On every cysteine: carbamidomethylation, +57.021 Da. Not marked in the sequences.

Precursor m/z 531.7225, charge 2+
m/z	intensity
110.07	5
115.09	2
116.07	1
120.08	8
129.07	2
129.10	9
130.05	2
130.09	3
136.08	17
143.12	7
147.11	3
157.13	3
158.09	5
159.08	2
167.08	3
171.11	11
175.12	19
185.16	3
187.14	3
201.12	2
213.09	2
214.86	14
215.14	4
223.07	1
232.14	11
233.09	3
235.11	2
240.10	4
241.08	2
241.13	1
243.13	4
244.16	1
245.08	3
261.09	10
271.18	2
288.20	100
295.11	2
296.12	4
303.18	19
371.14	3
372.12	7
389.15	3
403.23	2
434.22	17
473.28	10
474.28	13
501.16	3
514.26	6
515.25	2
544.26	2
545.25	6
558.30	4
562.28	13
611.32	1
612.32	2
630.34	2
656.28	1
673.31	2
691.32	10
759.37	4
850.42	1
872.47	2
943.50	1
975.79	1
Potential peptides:
* (pyro)-QEMEQMAGR (high)
Mods: cyclisation to pyroglutamate on the N-terminus
Molecular formula: C41H67N13O16S2
Monoisotopic mass: 1061.4270 Da
Bonds covered: 7 of 8
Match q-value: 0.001
Protein: aspartate transaminase (LOC100831644, I1IDH8)
Protein positions: 363-371
Interpreted peaks:
110.07	5	?
115.09	2	?
116.07	1	?
120.08	8	?
129.07	2	?
129.10	9	?
130.05	2	?
130.09	3	?
136.08	17	?
143.12	7	?
147.11	3	?
157.13	3	?
158.09	5	y1-NH3
159.08	2	?
167.08	3	?
171.11	11	?
175.12	19	y1
185.16	3	?
187.14	3	?
201.12	2	?
213.09	2	a2
214.86	14	?
215.14	4	?
223.07	1	b2-H2O
232.14	11	y2
233.09	3	?
235.11	2	?
240.10	4	?
241.08	2	b2
241.13	1	?
243.13	4	?
244.16	1	?
245.08	3	?
261.09	10	?
271.18	2	?
288.20	100	?
295.11	2	?
296.12	4	?
303.18	19	y3
371.14	3	int(MEQ-H2O)
372.12	7	b3
389.15	3	int(MEQ)
403.23	2	?
434.22	17	y4
473.28	10	?
474.28	13	?
501.16	3	b4
514.26	6	?
515.25	2	?
544.26	2	?
545.25	6	y5-NH3
558.30	4	?
562.28	13	y5
611.32	1	?
612.32	2	?
630.34	2	?
656.28	1	?
673.31	2	y6-H2O
691.32	10	y6
759.37	4	?
850.42	1	?
872.47	2	?
943.50	1	?
975.79	1	?

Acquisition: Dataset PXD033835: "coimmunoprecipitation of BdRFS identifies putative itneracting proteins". The sample is from Brachypodium distachyon. Sample conditions: material: leaf; health: healthy; extract: co-immunoprecipitation eluate, in-gel trypsin digest. Proteolytic enzyme: trypsin. Source instrument: Q Exactive HF. Fragment m/z values are singly charged equivalents where a charge could be assigned, and as recorded otherwise.